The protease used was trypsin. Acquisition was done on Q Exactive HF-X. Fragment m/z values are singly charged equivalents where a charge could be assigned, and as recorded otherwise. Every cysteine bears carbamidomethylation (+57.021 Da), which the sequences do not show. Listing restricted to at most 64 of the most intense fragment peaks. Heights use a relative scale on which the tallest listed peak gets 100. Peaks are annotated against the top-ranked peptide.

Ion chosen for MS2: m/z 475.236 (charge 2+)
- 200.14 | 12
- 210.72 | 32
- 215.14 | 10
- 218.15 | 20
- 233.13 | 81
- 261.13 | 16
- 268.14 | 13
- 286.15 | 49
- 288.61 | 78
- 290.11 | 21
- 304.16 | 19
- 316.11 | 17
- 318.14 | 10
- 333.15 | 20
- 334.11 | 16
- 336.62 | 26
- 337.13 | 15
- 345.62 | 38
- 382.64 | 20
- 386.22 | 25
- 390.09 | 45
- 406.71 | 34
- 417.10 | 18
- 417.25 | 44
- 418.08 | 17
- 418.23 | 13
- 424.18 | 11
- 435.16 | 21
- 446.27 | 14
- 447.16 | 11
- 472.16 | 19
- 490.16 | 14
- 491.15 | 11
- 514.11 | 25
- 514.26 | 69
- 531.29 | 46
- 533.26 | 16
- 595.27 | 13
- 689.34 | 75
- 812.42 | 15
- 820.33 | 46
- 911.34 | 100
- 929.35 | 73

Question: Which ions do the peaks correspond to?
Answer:
- 218.15: y2
- 418.23: y4
- 533.26: y5
- 689.34: y7
- 261.13: b2
- 318.14: b3
- 200.14: y2-H2O
- 233.13: a2

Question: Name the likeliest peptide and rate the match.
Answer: M[Oxidation]IGVDEAAK, 99%

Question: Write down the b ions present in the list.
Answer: b2 and b3.

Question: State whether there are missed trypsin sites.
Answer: It has none.